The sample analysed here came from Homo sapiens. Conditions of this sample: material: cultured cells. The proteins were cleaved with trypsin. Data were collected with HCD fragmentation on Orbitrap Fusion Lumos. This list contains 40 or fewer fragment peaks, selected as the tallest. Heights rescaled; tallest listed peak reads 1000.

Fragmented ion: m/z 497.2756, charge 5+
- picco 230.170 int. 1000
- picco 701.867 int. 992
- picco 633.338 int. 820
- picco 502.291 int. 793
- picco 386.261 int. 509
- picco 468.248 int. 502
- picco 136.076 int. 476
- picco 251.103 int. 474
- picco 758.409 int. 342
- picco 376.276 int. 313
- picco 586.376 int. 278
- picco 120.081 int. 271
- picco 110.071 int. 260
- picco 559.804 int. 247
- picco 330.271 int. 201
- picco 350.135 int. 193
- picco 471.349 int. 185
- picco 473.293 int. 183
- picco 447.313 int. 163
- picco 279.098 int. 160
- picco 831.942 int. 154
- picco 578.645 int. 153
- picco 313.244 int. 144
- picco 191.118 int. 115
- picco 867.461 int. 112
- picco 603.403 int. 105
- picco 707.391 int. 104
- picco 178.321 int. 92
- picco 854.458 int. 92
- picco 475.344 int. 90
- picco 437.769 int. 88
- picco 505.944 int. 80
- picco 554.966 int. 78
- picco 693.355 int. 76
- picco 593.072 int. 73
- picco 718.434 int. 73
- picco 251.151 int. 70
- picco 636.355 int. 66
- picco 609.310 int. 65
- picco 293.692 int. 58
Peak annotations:
376.276 → y(1)
475.344 → y(2)
603.403 → y(4)
718.434 → y(5)
437.769 → y(6)++
502.291 → y(7)++
559.804 → y(8)++
633.338 → y(9)++
701.867 → y(10)++
468.248 → y(10)+++
758.409 → y(11)++
505.944 → y(11)+++
831.942 → y(12)++
554.966 → y(12)+++
867.461 → y(13)++
578.645 → y(13)+++
471.349 → b(2)
586.376 → b(3)
293.692 → b(3)++
693.355 → y(10)-NH3++
251.103 → int(DY-CO)
251.151 → int(IH)
279.098 → int(DY)
350.135 → int(DYA)
473.293 → int(K(tmt)D)
636.355 → int(K(tmt)DY)
707.391 → int(K(tmt)DYA)
110.071 → imm(H)
120.081 → imm(F)
136.076 → imm(Y)
230.170 → cleaved tag
Match: LK(tmt)DYAFIHFDERDGAVK(tmt) [99%]
PTMs: a TMT 6/10/11-plex tag on K2 and a TMT 6/10/11-plex tag on K17
Formula: C109[13C]8H178N26[15N]2O31
Share of listed intensity explained: 86%
Backbone bonds with an ion: 14 of 16
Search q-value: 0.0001
Source protein: Heterogeneous nuclear ribonucleoprotein Q (SYNCRIP, O60506)
Protein positions: 370-386
Taxon: Homo sapiens
Observed mass: 2481.342 Da
Order taken from the database: L1-K2, G14-A15